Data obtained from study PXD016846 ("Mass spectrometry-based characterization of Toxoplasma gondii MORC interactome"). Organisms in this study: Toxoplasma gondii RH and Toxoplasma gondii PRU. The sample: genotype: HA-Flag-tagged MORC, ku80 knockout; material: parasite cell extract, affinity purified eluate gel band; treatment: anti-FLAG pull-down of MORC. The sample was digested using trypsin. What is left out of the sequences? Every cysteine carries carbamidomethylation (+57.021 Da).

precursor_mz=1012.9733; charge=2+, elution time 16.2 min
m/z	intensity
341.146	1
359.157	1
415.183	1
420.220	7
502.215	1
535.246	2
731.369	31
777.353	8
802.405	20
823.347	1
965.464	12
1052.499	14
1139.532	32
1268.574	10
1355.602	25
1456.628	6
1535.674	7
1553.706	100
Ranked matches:
* SSSPLPTSESSYAPVDASSR | 0.99
PTMs: none
Formula: C84H133N23O35
Precursor error: -0.7 ppm
Share of listed intensity explained: 95%
Cleavages seen: 11 of 19
Protein: AP2 domain transcription factor AP2IX-4 (BN1205_082810, B9QDW5)
Residues: 733-752
Neutral mass: 2023.932 Da
Order not fixed by the main ion series: S1-P4, P6-T7, P14-V15, A17-R20
Fragment matches:
mz,ion
341.15,b(4)-H2O
359.16,b(4)
415.18,internal-PTSE
420.22,y(4)
502.22,internal-PTSES
535.25,y(5)
731.37,y(7)
777.35,y(15)²⁺
802.41,y(8)
965.46,y(9)
1052.50,y(10)
1139.53,y(11)
1268.57,y(12)
1355.60,y(13)
1553.71,y(15)